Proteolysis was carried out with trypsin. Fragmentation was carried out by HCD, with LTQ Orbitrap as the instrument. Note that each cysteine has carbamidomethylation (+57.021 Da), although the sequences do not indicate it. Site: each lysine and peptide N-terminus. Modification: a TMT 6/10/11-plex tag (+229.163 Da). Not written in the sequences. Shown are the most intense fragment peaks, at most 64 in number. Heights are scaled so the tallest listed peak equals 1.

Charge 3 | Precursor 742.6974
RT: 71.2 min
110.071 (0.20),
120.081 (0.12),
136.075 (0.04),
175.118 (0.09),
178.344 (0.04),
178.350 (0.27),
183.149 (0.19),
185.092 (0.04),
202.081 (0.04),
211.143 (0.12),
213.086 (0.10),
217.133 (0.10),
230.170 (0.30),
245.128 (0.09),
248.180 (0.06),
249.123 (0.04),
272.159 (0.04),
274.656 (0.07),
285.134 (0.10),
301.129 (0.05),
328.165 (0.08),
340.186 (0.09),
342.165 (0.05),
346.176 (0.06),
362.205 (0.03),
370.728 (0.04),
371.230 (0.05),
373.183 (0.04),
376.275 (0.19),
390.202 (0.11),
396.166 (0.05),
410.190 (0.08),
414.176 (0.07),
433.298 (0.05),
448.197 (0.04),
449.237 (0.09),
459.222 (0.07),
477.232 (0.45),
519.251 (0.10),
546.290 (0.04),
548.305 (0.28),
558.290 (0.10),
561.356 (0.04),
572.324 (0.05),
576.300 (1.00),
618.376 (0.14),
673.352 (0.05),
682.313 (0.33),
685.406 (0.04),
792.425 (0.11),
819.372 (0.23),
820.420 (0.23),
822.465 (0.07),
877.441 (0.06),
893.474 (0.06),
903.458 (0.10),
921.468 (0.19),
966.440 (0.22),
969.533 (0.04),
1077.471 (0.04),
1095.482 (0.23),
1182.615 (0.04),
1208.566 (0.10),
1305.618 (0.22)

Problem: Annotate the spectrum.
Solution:
imm(H) 110.071
imm(F) 120.081
imm(Y) 136.075
y1+ 175.118
int PI-CO 183.149
int PI 211.143
int PF-CO 217.133
cleaved tag 230.170
int PF 245.128
int FT 249.123
int FH 285.134
int HY 301.129
int PFT-H2O 328.165
int PIE 340.186
int PFT 346.176
a1+ 362.205
y3-NH3+ 373.183
b1+ 390.202
int EFH-H2O 396.166
y6++ 410.190
int EFH 414.176
int FHY 448.197
a2+ 449.237
b2-H2O+ 459.222
b2+ 477.232
y4+ 519.251
a3+ 548.305
b3-H2O+ 558.290
b3+ 576.300
b4+ 673.352
y5+ 682.313
a5+ 792.425
y6+ 819.372
b5+ 820.420
a6+ 893.474
b6-H2O+ 903.458
b6+ 921.468
y7+ 966.440
y8-H2O+ 1077.471
y8+ 1095.482
y9+ 1208.566
y10+ 1305.618

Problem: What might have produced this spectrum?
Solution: CSVPFTPIEFHYENTR (confident)

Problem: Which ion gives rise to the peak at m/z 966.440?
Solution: The peak at m/z 966.440 is the ion y7+, which here means the last 7 residues (FHYENTR), charge 1+.

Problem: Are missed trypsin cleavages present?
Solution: The peptide contains none.